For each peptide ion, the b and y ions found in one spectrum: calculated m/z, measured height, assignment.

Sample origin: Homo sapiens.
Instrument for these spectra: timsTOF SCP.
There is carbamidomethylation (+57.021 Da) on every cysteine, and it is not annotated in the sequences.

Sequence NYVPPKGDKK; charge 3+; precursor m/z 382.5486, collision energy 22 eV
BEGIN PEAKS
275.21;6.29 [y2]
336.71;84.91 [y6^2]
385.23;100.00 [y7^2]
434.77;58.50 [y8^2]
447.26;36.47 [y4]
474.23;55.96 [b4]
575.35;60.99 [y5]
672.40;66.02 [y6]
769.46;29.57 [y7]
END PEAKS

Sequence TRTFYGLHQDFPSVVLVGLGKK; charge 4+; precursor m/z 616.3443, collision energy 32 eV
BEGIN PEAKS
332.23;9.14 [y3]
357.75;32.79 [y7^2]
407.28;24.46 [y8^2]
445.31;27.15 [y4]
488.75;46.78 [b8^2]
502.33;100.00 [y5]
506.27;20.17 [b4]
552.78;36.82 [b9^2]
601.40;26.34 [y6]
610.30;35.74 [b10^2]
669.34;19.63 [b5]
683.83;22.85 [b11^2]
714.49;26.61 [y7]
726.36;24.19 [b6]
732.36;25.54 [b12^2]
775.87;32.52 [b13^2]
812.46;16.39 [y15^2]
813.56;13.44 [y8]
825.41;35.21 [b14^2]
839.44;19.63 [b7]
874.94;24.19 [b15^2]
976.50;16.13 [b8]
END PEAKS

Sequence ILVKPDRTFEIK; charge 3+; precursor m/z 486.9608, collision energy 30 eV
BEGIN PEAKS
260.20;32.67 [y2]
326.24;23.62 [b3]
397.23;65.33 [y6^2]
503.27;68.85 [y8^2]
536.31;27.64 [y4]
567.32;55.27 [y9^2]
600.34;61.33 [b10^2]
616.85;100.00 [y10^2]
637.36;28.15 [y5]
673.40;46.73 [y11^2]
793.46;54.79 [y6]
908.48;27.12 [y7]
1005.54;5.03 [y8]
1133.63;15.58 [y9]
1232.70;31.15 [y10]
END PEAKS

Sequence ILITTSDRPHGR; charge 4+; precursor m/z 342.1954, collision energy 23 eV
BEGIN PEAKS
311.68;96.73 [y5^2]
369.19;42.63 [y6^2]
369.20;100.00 [y3]
412.71;70.51 [y7^2]
463.23;73.24 [y8^2]
466.25;56.84 [y4]
513.76;75.39 [y9^2]
570.30;53.03 [y10^2]
622.35;34.96 [y5]
END PEAKS